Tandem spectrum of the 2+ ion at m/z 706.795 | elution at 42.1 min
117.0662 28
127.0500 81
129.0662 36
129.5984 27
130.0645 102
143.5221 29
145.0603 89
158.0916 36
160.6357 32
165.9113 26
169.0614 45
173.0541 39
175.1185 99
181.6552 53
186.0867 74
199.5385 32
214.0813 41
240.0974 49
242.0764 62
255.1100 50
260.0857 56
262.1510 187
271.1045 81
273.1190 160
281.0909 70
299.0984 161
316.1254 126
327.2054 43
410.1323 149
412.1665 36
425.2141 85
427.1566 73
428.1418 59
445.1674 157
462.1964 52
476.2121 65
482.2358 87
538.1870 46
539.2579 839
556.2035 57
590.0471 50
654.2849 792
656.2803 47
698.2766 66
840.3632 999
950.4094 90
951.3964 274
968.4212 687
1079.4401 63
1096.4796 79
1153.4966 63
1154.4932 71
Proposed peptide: GDSGQQWN[Deamidated]GGYSR
Est. probability: 99%
Runners-up: none
Mods: deamidation on N8 | Formula: C58H81N19O23 | Theoretical neutral mass: 1411.5753 Da | Bond coverage: 11 of 12 | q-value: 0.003 | Precursor neutral mass: 1411.575 Da | Residues the ladder does not order: G1-D2
Fragment annotation: 145.06 [a2], 158.09 [y1-NH3], 173.05 [b2], 175.12 [y1], 186.09 [int GQ], 242.08 [b3-H2O], 255.11 [int SGQ-H2O], 260.09 [b3], 262.15 [y2], 273.12 [int SGQ], 299.10 [b4-H2O], 425.21 [y3], 427.16 [b5-H2O], 428.14 [b5-NH3], 445.17 [b5], 482.24 [y4], 539.26 [y5], 556.20 [b6-NH3], 654.28 [y6], 698.28 [precursor-NH3²⁺], 840.36 [y7], 950.41 [y8-H2O], 951.40 [y8-NH3], 968.42 [y8], 1096.48 [y9], 1153.50 [y10], 1154.49 [y10 13C]

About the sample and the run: The biological material was derived from Arabidopsis thaliana. The sample: material: leaf; extract: anti-GFP immunoprecipitate, on-bead tryptic digest. Proteolysis: trypsin. Recorded on LTQ Orbitrap.